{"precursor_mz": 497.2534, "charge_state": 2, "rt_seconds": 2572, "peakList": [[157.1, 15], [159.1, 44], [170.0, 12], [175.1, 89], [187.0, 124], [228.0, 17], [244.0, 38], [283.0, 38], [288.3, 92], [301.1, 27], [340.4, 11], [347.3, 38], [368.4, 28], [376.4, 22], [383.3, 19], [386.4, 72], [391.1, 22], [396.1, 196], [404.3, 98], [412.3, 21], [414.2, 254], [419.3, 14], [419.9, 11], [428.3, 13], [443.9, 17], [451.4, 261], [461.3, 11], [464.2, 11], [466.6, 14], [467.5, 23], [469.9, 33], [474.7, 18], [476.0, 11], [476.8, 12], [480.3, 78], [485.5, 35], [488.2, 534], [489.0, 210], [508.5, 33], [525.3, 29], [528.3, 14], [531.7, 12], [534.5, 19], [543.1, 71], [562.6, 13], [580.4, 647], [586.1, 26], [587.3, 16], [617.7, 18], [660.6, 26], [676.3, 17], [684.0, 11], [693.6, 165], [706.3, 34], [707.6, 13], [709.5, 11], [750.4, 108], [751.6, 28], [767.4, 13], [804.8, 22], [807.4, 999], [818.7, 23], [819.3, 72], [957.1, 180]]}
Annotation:
m/z 175.1: y1 +R
m/z 288.3: y2 +I
m/z 451.4: y3 +Y
m/z 580.4: y4 +E
m/z 693.6: y5 +I
m/z 347.3: y5²⁺
m/z 750.4: y6 +G
m/z 807.4: y7 +G
m/z 404.3: y7²⁺
m/z 187.0: b2 +GE
m/z 244.0: b3 +G
m/z 301.1: b4 +G
m/z 414.2: b5 +I
m/z 543.1: b6 +E
m/z 706.3: b7 +Y
m/z 819.3: b8 +I
m/z 283.0: b4-H2O
m/z 396.1: b5-H2O
m/z 525.3: b6-H2O
m/z 159.1: a2
m/z 488.2: precursor-H2O²⁺
Call: GEGGIEYIR
Probability: 99%
Alternative assignments: none close
Precursor error: -0.5 ppm; Matched intensity: 76%; Bonds covered: 7 of 8; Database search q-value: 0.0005; Organism: Nephila pilipes; Precursor neutral mass: 992.492 Da

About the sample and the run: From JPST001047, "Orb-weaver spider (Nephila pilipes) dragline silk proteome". In terms of species, the sample is from Nephila pilipes. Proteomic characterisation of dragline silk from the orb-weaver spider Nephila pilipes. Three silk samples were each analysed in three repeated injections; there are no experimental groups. Dragline silk proteins analysed by LC-MS/MS on an LTQ Orbitrap. Conditions of this sample: material: dragline silk. Digestion: trypsin. Spectra from LTQ Orbitrap. Expect fragment mass errors of up to 0.5 m/z.